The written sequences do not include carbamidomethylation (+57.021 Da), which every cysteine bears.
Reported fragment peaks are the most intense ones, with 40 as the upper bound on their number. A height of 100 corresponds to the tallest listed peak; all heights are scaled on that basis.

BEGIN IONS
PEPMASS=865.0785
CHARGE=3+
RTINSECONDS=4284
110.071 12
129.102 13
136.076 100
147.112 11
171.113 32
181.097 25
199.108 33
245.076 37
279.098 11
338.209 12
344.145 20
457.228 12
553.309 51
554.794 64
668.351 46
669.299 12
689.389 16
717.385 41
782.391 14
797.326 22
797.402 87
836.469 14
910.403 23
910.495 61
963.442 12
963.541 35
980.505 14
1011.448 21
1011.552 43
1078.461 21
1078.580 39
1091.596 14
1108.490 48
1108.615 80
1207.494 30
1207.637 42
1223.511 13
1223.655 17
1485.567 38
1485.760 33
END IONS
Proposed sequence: (-17.03)-QLIQNHFVDEYDPTIEDSYRK, probability 0.90
Modified residues: cyclisation to pyroglutamate on the N-terminus
Chemical formula: C116H169N29O39
Calculated monoisotopic mass: 2592.2132 Da
Error: +0.2 ppm
Matched intensity: 23%
Assigned peaks: 110.071 = Imm-H; 129.102 = y1-H2O; 136.076 = Imm-Y; 147.112 = y1; 338.209 = b3; 344.145 = VDE internal; 553.309 = y4; 554.794 = y9++; 963.442 = b16++

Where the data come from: Organism of origin: Homo sapiens. Recorded for this sample: clinical group: histologically normal; time: adult; material: frontal cortex; extract: basic reversed-phase peptide fractionation; method: basic reversed-phase fractionation, LTQ Orbitrap Elite; fraction: 19. The spectra were recorded with HCD fragmentation.